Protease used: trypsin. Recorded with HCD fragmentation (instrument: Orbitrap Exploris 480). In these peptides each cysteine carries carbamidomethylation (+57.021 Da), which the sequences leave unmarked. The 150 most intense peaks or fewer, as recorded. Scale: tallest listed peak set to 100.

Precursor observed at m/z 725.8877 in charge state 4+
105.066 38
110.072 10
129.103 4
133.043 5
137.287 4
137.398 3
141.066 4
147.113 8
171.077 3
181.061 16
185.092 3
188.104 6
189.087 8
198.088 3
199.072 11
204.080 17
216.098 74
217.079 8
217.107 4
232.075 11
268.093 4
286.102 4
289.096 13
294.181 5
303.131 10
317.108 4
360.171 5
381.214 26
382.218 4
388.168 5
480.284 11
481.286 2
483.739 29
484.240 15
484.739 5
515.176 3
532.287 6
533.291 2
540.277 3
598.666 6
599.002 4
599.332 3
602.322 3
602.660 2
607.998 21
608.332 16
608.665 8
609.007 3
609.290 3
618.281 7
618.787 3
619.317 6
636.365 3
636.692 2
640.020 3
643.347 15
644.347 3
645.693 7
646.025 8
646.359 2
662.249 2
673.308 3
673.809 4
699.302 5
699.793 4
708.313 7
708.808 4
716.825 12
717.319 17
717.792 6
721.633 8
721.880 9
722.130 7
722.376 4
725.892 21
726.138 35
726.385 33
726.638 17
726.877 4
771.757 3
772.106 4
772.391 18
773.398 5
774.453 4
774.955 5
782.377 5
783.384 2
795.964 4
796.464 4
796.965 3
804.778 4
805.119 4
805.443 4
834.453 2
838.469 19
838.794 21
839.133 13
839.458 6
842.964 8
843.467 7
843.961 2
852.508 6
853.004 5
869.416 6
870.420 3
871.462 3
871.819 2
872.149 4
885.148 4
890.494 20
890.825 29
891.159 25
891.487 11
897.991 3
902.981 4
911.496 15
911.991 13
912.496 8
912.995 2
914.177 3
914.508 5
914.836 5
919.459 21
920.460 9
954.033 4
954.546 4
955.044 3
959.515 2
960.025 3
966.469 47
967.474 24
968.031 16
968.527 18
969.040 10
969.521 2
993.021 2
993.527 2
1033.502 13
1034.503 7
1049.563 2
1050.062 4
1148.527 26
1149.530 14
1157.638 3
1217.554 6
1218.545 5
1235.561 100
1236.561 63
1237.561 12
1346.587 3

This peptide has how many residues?
A total of 26 residues.

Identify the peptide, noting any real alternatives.
CAGVTVSKLTLNRNGLHLPSYSPYPR, secure

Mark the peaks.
{"110.072": "H immonium", "133.043": "a1", "204.080": "a2", "232.075": "b2", "289.096": "b3", "360.171": "a4", "388.168": "b4", "483.739": "y8++", "484.240": "y8++ isotope", "484.739": "y8++ 2nd isotope", "532.287": "y4", "533.291": "y4 isotope", "540.277": "y9++", "607.998": "b17+++", "608.332": "b17+++ isotope", "608.665": "b17+++ 2nd isotope", "619.317": "y5", "645.693": "b18+++", "646.025": "b18+++ isotope", "646.359": "b18+++ 2nd isotope", "721.633": "parent-NH3++++", "721.880": "parent-NH3++++ isotope", "722.130": "parent-NH3++++ 2nd isotope", "722.376": "parent-NH3++++ 3rd isotope", "725.892": "parent++++", "726.138": "parent++++ isotope", "726.385": "parent++++ 2nd isotope", "726.638": "parent++++ 3rd isotope", "771.757": "y20+++", "782.377": "y6", "783.384": "y6 isotope", "804.778": "y21+++", "805.119": "y21+++ isotope", "834.453": "b16-NH3++", "838.469": "y22+++", "842.964": "b16++", "843.467": "b16++ isotope", "869.416": "y7", "870.420": "y7 isotope", "890.494": "y24+++", "890.825": "y24+++ isotope", "891.159": "y24+++ 2nd isotope", "891.487": "y24+++ 3rd isotope", "902.981": "b17-NH3++", "911.496": "b17++", "911.991": "b17++ isotope", "912.496": "b17++ 2nd isotope", "912.995": "b17++ 3rd isotope", "914.177": "y25+++", "914.508": "y25+++ isotope", "914.836": "y25+++ 2nd isotope", "959.515": "b18-NH3++", "960.025": "b18-NH3++ isotope", "966.469": "y8", "967.474": "y8 isotope", "968.031": "b18++", "968.527": "b18++ isotope", "993.021": "y17++", "993.527": "y17++ isotope", "1049.563": "y18++", "1050.062": "y18++ isotope"}
Probable co-eluting peptide: SQSDNFEYVSFK/2 at m/z 725.83, with y1 147.113, b2 216.098, y2 294.181, b3 303.131, y3 381.214, y4 480.284, y5 643.347, y6 772.391, y7 919.459, y8 1033.502, y9 1148.527, y10 1235.561